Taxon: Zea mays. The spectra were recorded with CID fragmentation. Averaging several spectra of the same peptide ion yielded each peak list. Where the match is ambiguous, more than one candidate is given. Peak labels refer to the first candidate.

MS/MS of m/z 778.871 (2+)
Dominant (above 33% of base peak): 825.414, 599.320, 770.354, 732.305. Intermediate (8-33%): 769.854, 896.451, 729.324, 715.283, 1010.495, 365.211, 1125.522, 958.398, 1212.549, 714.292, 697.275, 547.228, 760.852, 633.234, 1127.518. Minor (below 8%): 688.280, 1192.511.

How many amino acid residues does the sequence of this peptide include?
The peptide is 15 residues long.

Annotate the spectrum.
- 365.211: y3
- 547.228: b6
- 599.320: y5
- 714.292: b8-H2O
- 715.283: b8-NH3
- 729.324: y14++
- 732.305: b8
- 769.854: prec-H2O++
- 770.354: prec-NH3++
- 825.414: y7
- 896.451: y8
- 958.398: b10
- 1010.495: y9
- 1125.522: y10
- 1192.511: b12
- 1212.549: y11

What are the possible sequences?
VGSTSDNAPEPHAFK
Est. probability: 99%

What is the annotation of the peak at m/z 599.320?
The ion y5 accounts for m/z 599.320: the last 5 residues (PHAFK), charge 1+.